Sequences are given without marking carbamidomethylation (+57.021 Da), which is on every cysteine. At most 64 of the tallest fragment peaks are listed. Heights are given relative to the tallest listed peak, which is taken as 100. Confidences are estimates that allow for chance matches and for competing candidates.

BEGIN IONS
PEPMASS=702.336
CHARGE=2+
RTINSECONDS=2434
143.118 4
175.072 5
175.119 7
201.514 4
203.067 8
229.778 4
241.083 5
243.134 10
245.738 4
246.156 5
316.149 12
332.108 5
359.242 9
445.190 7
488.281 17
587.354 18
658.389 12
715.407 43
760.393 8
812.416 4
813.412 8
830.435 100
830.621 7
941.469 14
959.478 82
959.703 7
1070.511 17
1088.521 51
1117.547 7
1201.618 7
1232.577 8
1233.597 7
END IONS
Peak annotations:
ion	m/z
y_1 +R	175.119
y_2 +A	246.156
y_3 +I	359.242
y_4 +E	488.281
y_5 +V	587.354
y_6 +A	658.389
y_7 +G	715.407
y_8 +N[Deamidated]	830.435
y_9 +E	959.478
y_10 +E	1088.521
y_11 +I	1201.618
b_2 +SD	203.067
b_3 +I	316.149
b_4 +E	445.190
y_8-H2O	812.416
y_8-NH3	813.412
y_9-H2O	941.469
y_10-H2O	1070.511
a_2	175.072
internal IE	243.134
Call: SDIEEN[Deamidated]GAVEIAR (99%)
Modifications: deamidation on N6 | Chemical formula: C57H94N16O25 | Bonds covered: 11 of 12 | Protein match: cAMP-dependent protein kinase type II-beta regulatory subunit (Prkar2b, P12369) | Protein's organism: Rattus norvegicus

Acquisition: Derived from Rattus norvegicus. The study asks whether Arc/Arg3.1 forms oligomers in mammalian brain, using in situ crosslinking, Arc immunoprecipitation and SDS-PAGE. Gel bands matching Arc monomer, dimer or oligomer sizes were excised and analysed by LC-MS/MS to confirm Arc in them. Dentate gyrus tissue after LTP induction in rats was compared with contralateral control tissue by immunoblotting. The enzyme used for digestion was trypsin. Spectra were recorded on Orbitrap Exploris 480 using HCD fragmentation.